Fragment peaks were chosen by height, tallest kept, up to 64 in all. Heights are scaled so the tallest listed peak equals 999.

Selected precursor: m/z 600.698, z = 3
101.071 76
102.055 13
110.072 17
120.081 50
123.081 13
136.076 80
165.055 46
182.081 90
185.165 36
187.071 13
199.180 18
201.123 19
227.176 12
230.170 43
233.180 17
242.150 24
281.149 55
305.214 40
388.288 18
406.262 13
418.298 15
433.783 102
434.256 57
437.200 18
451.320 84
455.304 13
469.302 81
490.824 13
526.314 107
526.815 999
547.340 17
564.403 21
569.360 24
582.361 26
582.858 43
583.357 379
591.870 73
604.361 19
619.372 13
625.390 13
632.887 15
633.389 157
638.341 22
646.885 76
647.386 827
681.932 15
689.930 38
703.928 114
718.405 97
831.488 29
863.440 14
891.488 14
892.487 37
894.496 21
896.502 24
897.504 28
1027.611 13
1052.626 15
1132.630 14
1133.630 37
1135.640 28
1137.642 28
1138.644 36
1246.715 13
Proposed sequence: [TMTpro]-EK[TMTpro]ADIQLLVY (secure, 99%)
Modified residues: a TMTpro tag on the N-terminus and a TMTpro tag on K2
Theoretical neutral mass: 1799.0690 Da
Intensity explained: 67%
Backbone bonds with an ion: 9 of 9
Source protein: Palmitoyl-protein thioesterase ABHD10, mitochondrial (ABHD10, Q9NUJ1)
Position in protein: 283-292
Measured neutral mass: 1799.072 Da
Termini: one end was not made by the enzyme
Residues the ladder does not order: none
Explained peaks: imm. Q at 101.071, imm. E at 102.055, imm. Y at 136.076, y1 at 182.081, AD internal at 187.071, LL-CO internal at 199.180, LL internal at 227.176, IQ internal at 242.150, y2 at 281.149, intact tag at 305.214, a1 at 406.262, b2²⁺ at 433.783, b1 at 434.256, b3²⁺ at 469.302, b4²⁺ at 526.815, b5²⁺ at 583.357, K[TMTpro]AD internal at 619.372, b6²⁺ at 647.386, b7²⁺ at 703.928, b4 at 1052.626

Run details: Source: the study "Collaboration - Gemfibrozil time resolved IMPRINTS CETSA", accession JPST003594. The sample derives from Homo sapiens. PC3 cells treated with gemfibrozil or DMSO, heat-challenged at several temperatures, soluble proteins digested, TMT16 labelled and pooled per temperature, fractionated offline, analysed on a Q Exactive. Sample details: strain: PC3; fraction: 12. The proteins underwent trypsin digestion. The measurements used Q Exactive as the mass spectrometer and HCD for fragmentation.